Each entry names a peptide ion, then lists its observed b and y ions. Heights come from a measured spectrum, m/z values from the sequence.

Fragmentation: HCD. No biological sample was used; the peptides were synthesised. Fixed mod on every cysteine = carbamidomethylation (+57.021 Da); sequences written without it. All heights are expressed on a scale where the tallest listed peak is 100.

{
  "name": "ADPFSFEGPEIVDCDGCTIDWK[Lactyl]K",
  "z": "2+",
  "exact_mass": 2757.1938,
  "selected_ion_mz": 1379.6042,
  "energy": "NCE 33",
  "peakList": [[147.113,23,"y1"],[284.124,100,"b3"],[347.229,84,"y2"],[518.225,36,"b5"],[533.308,51,"y3"],[648.335,66,"y4"],[665.293,34,"b6"],[794.336,55,"b7"],[1469.604,29,"y11"]]
}

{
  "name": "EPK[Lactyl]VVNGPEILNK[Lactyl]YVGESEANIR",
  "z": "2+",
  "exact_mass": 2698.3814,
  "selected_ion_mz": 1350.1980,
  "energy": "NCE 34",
  "peakList": [[175.119,49,"y1"],[227.103,30,"b2"],[427.219,93,"b3"],[473.283,23,"y4"],[526.287,18,"b4"],[689.358,52,"y6"],[875.422,100,"y8"],[974.490,40,"y9"],[1022.515,15,"b9"],[1137.553,53,"y10"],[1337.670,21,"y11"],[1451.713,35,"y12"],[1564.797,23,"y13"]]
}

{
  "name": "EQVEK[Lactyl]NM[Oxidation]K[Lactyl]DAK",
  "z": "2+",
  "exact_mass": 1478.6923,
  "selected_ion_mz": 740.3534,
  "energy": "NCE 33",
  "peakList": [[147.113,24,"y1"],[218.150,41,"y2"],[258.108,100,"b2"],[333.177,31,"y3"],[357.177,15,"b3"],[486.219,5,"b4"],[497.747,14,"y7^2"],[533.293,38,"y4"],[562.269,4,"y8^2"],[611.803,7,"y9^2"],[631.782,1,"b9^2"],[680.328,34,"y5"],[686.336,3,"b5"],[794.371,96,"y6"],[800.378,1,"b6"],[994.487,79,"y7"],[1123.530,90,"y8"],[1222.598,60,"y9"]]
}

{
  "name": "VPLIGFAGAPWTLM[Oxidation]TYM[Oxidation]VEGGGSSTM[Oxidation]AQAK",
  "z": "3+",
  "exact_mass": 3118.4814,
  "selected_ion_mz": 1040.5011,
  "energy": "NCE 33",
  "peakList": [[147.113,25,"y1"],[197.128,47,"b2"],[218.150,23,"y2"],[310.213,25,"b3"],[346.208,11,"y3"],[417.246,24,"y4"],[564.281,15,"y5"],[627.386,17,"b6"],[698.424,16,"b7"],[755.445,13,"b8"],[826.482,100,"b9"],[896.414,11,"y9"],[953.436,13,"y10"],[1010.457,55,"y11"],[1109.614,18,"b11"],[1139.500,43,"y12"],[1210.662,13,"b12"],[1238.568,24,"y13"],[1385.604,14,"y14"]]
}

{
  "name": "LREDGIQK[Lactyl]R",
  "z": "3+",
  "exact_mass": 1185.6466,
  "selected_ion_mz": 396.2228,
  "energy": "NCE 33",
  "peakList": [[175.119,34,"y1"],[188.121,1,"y2^2"],[252.150,1,"y3^2"],[257.635,1,"b4^2"],[270.192,6,"b2"],[286.145,1,"b5^2"],[308.692,1,"y4^2"],[375.235,30,"y2"],[399.235,2,"b3"],[503.294,92,"y3"],[514.262,38,"b4"],[537.289,1,"y8^2"],[571.283,100,"b5"],[616.378,2,"y4"],[673.399,1,"y5"],[684.367,6,"b6"],[812.426,1,"b7"]]
}

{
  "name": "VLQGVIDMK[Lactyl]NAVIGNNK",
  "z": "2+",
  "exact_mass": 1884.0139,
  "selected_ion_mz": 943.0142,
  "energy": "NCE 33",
  "peakList": [[147.113,28,"y1"],[213.160,27,"b2"],[261.156,19,"y2"],[341.218,19,"b3"],[375.199,10,"y3"],[398.240,54,"b4"],[432.220,100,"y4"],[497.308,20,"b5"],[545.304,90,"y5"],[644.373,34,"y6"],[715.410,28,"y7"],[829.453,49,"y8"],[1029.569,29,"y9"],[1160.609,23,"y10"],[1275.636,99,"y11"],[1388.720,78,"y12"],[1487.789,13,"y13"],[1544.810,35,"y14"]]
}

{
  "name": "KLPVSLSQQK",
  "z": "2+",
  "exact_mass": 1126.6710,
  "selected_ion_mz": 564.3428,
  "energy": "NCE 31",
  "peakList": [[147.113,46,"y1"],[242.186,15,"b2"],[275.171,32,"y2"],[395.227,1,"y7^2"],[403.230,5,"y3"],[427.261,4,"b8^2"],[438.307,1,"b4"],[443.753,49,"y8^2"],[490.262,11,"y4"],[500.295,26,"y9^2"],[690.378,43,"y6"],[789.446,13,"y7"],[886.499,100,"y8"],[999.583,14,"y9"]]
}

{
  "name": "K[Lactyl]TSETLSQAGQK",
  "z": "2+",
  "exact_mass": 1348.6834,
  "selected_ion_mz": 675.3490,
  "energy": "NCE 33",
  "peakList": [[147.113,7,"y1"],[302.171,34,"b2"],[332.193,19,"y3"],[389.203,10,"b3"],[403.230,23,"y4"],[518.246,4,"b4"],[531.289,10,"y5"],[602.296,2,"b11^2"],[618.321,37,"y6"],[731.405,20,"y7"],[832.452,33,"y8"],[947.468,1,"b8"],[961.495,18,"y9"],[1048.527,100,"y10"],[1149.575,38,"y11"]]
}

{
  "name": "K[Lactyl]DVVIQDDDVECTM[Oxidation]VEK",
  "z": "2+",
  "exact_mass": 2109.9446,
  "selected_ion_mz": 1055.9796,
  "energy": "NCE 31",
  "peakList": [[147.113,8,"y1"],[276.155,4,"y2"],[316.150,22,"b2"],[415.219,100,"b3"],[514.287,41,"b4"],[623.307,5,"y5"],[627.371,9,"b5"],[848.874,37,"y14^2"],[1199.579,2,"b10"],[1795.809,6,"y15"]]
}

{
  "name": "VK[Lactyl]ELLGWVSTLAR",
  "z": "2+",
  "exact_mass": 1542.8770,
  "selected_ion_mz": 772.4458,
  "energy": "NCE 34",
  "peakList": [[175.119,28,"y1"],[246.156,4,"y2"],[300.192,56,"b2"],[359.240,3,"y3"],[429.234,48,"b3"],[460.288,4,"y4"],[542.318,10,"b4"],[547.320,16,"y5"],[646.388,16,"y6"],[832.468,19,"y7"],[889.489,100,"y8"],[1002.573,52,"y9"],[1115.657,34,"y10"],[1244.700,68,"y11"],[1444.816,3,"y12"]]
}